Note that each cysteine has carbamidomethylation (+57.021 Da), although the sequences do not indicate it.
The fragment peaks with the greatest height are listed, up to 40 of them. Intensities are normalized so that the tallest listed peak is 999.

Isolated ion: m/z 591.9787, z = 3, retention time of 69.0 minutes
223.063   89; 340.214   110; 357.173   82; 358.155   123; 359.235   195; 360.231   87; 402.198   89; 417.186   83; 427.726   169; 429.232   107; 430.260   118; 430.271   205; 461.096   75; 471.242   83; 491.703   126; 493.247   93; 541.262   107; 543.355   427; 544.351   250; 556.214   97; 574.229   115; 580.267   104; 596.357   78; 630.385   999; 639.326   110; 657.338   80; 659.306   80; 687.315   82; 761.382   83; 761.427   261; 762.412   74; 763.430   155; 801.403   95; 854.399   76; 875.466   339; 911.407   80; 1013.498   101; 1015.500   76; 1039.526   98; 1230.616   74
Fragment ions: 357.17 int ELN, 358.16 int EVE, 359.24 y3, 429.23 b4, 430.27 y4, 471.24 int VEEL, 543.36 y5, 630.39 y6, 639.33 b6-H2O, 657.34 b6, 761.43 y7, 875.47 y8, 1013.50 b9
Top hit: LVSEVEELNMSLAALR
Confidence in the match: 0.99
Modifications: none
Elemental formula: C76H132N20O26S
Theoretical neutral mass: 1772.9342 Da
Error: -11.2 ppm
Backbone bonds with an ion: 8 of 15
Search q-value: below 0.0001
Residues the ladder does not order: L1-E4, V5-E6, E7-L8, A14-R16

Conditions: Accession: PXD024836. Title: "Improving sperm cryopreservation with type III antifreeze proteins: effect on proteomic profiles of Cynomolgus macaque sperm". Protease used: trypsin. Spectrometer: timsTOF Pro.